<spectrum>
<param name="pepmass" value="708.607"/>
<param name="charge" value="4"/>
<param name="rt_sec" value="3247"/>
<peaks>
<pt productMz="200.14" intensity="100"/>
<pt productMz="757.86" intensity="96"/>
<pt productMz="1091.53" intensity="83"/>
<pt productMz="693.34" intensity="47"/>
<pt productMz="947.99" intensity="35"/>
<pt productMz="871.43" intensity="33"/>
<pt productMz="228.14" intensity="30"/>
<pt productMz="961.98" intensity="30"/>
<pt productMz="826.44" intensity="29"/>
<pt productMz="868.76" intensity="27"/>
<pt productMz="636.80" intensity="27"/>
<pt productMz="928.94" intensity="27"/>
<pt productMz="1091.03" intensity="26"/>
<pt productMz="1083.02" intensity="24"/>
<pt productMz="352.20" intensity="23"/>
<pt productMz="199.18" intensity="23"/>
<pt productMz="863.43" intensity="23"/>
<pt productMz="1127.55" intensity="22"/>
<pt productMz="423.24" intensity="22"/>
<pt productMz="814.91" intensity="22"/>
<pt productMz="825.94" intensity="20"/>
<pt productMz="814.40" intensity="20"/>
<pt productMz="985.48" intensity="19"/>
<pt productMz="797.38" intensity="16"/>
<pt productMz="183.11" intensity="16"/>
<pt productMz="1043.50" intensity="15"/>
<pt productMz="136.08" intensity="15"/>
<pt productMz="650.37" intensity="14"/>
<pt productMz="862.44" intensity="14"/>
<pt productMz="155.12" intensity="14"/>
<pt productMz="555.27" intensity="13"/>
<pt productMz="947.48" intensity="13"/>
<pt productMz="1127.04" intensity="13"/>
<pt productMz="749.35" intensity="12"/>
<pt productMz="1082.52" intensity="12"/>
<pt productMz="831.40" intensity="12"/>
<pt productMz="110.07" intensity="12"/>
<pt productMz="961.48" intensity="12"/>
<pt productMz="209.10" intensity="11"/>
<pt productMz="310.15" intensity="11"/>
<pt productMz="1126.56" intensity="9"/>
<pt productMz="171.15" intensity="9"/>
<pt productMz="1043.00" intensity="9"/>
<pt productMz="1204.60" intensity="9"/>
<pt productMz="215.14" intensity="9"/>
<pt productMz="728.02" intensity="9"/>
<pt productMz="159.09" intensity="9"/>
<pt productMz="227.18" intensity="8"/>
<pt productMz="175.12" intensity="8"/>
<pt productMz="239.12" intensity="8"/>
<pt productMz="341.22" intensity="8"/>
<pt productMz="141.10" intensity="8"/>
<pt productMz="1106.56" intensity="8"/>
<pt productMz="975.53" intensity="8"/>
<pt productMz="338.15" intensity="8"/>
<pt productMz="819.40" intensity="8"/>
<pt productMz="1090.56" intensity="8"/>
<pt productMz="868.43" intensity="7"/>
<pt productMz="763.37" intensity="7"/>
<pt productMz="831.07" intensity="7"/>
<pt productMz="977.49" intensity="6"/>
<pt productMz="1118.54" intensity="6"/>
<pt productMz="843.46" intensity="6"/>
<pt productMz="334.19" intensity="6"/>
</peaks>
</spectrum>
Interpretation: NIITHAPN(+0.98)LDNIELYWNSYNNRR
Conf.: high
Modifications: deamidation on N8 | Intensity explained: 76% | Bonds covered: 15 of 22 | From protein: Protein NDRG2 (NDRG2, Q9UN36) | Residues: 219-241 | Organism: Homo sapiens | Observed mass: 2830.399 Da | Residues whose order the peaks leave open: N1-I2, W16-R22
Interpreted peaks:
- imm(H), 110.07
- imm(Y), 136.08
- imm(W), 159.09
- y1, 175.12
- internal II-CO, 199.18
- a2, 200.14
- internal HA, 209.10
- internal IT, 215.14
- internal II, 227.18
- b2, 228.14
- internal TH, 239.12
- internal THA, 310.15
- internal ITH-H2O, 334.19
- b3, 341.22
- internal ITH, 352.20
- internal ITHA, 423.24
- y8(2+), 555.27
- y9(2+), 636.80
- b6, 650.37
- y10(2+), 693.34
- y17(3+), 728.02
- y11-NH3(2+), 749.35
- y11(2+), 757.86
- y19(3+), 797.38
- y12(2+), 814.40
- y12(2+) isotope, 814.91
- y20(3+), 831.07
- y20(3+) isotope, 831.40
- b8, 862.44
- y21(3+), 868.76
- y13(2+), 871.43
- y14(2+), 928.94
- b9, 975.53
- y15(2+), 985.48
- y16(2+), 1043.00
- y16(2+) isotope, 1043.50
- y17-H2O(2+), 1082.52
- y17-NH3(2+), 1083.02
- b10, 1090.56
- y17(2+), 1091.53
- y18-NH3(2+), 1118.54
- y18(2+), 1127.04
- y18(2+) isotope, 1127.55
- b11, 1204.60

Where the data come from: The sample was prepared from Homo sapiens. Digestion of the proteins employed trypsin. The spectra were recorded with HCD fragmentation.